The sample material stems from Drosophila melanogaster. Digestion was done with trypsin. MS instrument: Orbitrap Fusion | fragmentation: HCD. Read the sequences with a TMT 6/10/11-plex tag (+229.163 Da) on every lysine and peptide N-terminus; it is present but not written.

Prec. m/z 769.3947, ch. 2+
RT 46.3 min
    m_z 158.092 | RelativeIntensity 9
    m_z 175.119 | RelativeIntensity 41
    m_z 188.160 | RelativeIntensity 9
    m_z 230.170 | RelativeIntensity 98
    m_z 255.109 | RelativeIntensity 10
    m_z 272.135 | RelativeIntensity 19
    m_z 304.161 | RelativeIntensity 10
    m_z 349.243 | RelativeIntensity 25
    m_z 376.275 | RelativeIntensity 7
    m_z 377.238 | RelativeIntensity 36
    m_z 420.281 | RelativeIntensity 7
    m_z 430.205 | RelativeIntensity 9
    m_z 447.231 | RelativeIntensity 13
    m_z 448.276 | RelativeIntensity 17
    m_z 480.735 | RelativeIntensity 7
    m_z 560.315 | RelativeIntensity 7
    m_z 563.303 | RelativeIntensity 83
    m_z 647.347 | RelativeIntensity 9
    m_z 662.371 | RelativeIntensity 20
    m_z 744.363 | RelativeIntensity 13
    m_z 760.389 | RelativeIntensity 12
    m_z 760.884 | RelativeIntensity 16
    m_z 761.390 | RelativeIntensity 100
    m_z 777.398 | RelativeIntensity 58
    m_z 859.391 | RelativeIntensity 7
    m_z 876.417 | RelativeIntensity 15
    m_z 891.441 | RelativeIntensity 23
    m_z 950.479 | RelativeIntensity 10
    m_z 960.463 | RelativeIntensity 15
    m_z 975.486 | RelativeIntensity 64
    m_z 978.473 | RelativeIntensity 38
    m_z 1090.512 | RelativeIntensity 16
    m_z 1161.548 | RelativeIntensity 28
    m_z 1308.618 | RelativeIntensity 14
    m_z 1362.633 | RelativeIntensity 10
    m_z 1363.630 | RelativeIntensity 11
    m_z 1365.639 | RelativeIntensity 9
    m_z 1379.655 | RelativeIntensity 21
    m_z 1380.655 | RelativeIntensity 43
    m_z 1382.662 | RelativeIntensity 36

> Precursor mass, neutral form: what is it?
Subtract 1.00728 from the m/z and multiply the result by 2: 1536.775 Da.

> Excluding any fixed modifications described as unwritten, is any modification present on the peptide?
No, nothing to report.

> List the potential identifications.
FADVDNSISANR
Confidence: 0.99

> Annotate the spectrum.
175.119: y1 | 447.231: y4 | 560.315: y5 | 647.347: y6 | 761.390: y7 | 876.417: y8 | 975.486: y9 | 1090.512: y10 | 1161.548: y11 | 377.238: b1 | 448.276: b2 | 563.303: b3 | 662.371: b4 | 777.398: b5 | 891.441: b6 | 978.473: b7 | 158.092: y1-NH3 | 272.135: y2-NH3 | 430.205: y4-NH3 | 744.363: y7-NH3 | 859.391: y8-NH3 | 960.463: b7-H2O | 349.243: a1 | 420.281: a2 | 950.479: a7 | 760.389: precursor-H2O²⁺ | 760.884: precursor-NH3²⁺ | 230.170: tag ion

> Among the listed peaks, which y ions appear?
y1, y4, y5, y6, y7, y8, y9, y10 and y11.

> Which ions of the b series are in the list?
b1, b2, b3, b4, b5, b6 and b7.

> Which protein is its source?
ubiquitinyl hydrolase 1 (CYLD, Q8SYF0), residues 224 to 235.